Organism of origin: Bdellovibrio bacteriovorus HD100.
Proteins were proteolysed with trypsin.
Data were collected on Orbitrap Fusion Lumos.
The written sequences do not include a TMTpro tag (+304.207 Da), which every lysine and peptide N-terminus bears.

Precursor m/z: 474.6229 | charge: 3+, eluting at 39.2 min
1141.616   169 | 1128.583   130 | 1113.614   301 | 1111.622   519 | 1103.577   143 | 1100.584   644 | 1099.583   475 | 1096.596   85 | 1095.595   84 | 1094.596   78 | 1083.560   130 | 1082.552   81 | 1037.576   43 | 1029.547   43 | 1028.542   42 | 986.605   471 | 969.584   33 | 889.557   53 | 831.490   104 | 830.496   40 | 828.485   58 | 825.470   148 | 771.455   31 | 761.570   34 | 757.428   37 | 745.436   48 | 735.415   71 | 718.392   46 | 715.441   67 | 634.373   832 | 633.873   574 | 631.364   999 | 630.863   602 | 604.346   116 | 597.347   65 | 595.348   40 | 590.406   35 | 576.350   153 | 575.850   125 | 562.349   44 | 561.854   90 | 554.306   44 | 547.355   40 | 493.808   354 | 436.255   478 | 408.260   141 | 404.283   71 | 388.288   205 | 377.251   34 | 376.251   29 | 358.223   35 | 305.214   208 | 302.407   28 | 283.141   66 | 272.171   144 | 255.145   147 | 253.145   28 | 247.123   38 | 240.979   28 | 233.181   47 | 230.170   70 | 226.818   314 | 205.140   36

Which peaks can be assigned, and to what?
272.171 (y2 +PR); 889.557 (y5 +ANK); 986.605 (y6 +P); 493.808 (y6++); 436.255 (b1 +M); 604.346 (b3 +PA); 718.392 (b4 +N); 575.850 (b5++ +K); 255.145 (y2-NH3); 969.584 (y6-NH3); 408.260 (a1); 576.350 (a3); 283.141 (int(PAN)); 715.441 (int(PANK)); 305.214 (cleaved tag)

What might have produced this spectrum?
MPANKPR, 0.99

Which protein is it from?
Queuine tRNA-ribosyltransferase (tgt, Q6MKZ0), residues 248 to 254.